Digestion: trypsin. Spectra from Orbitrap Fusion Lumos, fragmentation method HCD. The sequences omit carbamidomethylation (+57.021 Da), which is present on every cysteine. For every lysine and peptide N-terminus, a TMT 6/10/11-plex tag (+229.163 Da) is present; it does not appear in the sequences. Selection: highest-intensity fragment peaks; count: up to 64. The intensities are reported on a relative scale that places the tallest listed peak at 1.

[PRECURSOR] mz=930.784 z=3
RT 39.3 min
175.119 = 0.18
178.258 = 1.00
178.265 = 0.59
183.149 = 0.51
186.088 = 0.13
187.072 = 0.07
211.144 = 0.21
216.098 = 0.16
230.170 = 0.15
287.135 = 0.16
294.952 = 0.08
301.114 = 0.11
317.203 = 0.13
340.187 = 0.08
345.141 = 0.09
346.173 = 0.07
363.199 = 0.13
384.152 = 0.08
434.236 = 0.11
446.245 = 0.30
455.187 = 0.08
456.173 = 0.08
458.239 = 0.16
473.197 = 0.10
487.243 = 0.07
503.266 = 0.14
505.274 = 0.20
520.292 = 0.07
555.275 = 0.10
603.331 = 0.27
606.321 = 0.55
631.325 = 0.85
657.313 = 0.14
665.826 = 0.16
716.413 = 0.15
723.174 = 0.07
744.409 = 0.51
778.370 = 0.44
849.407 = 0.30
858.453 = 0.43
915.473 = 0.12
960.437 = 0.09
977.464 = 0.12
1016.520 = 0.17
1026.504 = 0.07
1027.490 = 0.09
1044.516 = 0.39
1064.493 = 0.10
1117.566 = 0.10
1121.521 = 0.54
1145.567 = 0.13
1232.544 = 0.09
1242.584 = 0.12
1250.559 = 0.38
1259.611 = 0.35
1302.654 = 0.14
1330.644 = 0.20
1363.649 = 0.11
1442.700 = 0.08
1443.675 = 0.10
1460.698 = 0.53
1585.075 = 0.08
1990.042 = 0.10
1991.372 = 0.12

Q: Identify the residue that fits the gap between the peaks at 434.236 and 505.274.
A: Observed 71.038, residue mass 71.037, matched to alanine (A).

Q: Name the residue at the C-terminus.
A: Arginine, i.e. R.

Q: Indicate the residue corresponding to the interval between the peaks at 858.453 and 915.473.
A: The peaks are 57.020 apart, matching glycine (G) with residue mass 57.021.

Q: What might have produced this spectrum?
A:
- SEGQLNGETNAPIEGSQAGDTAASTR	0.99

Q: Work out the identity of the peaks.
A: y1 (175.119); internal PI-CO (183.149); internal GQ (186.088); internal EG (187.072); internal PI (211.144); internal TN (216.098); intact tag (230.170); internal TNA (287.135); internal NGE (301.114); b1 (317.203); internal PIE (340.187); internal ETN (345.141); y3-NH3 (346.173); y3 (363.199); y4 (434.236); b2 (446.245); b3 (503.266); y5 (505.274); a4 (603.331); y6 (606.321); b4 (631.325); a5 (716.413); b5 (744.409); y8 (778.370); y9 (849.407); b6 (858.453); b7 (915.473); y10-NH3 (960.437); y10 (977.464); a8 (1016.520); b8-H2O (1026.504); b8-NH3 (1027.490); b8 (1044.516); y11 (1064.493); a9 (1117.566); y12 (1121.521); b9 (1145.567); y13-H2O (1232.544); b10-NH3 (1242.584); y13 (1250.559); b10 (1259.611); a11 (1302.654); b11 (1330.644); y14 (1363.649); y15-H2O (1442.700); y15-NH3 (1443.675); y15 (1460.698)

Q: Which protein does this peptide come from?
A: Protein SON isoform X2 (Son, A0A9J7JPR0), residues 29 to 54; it is shared, with other genes numbering 1.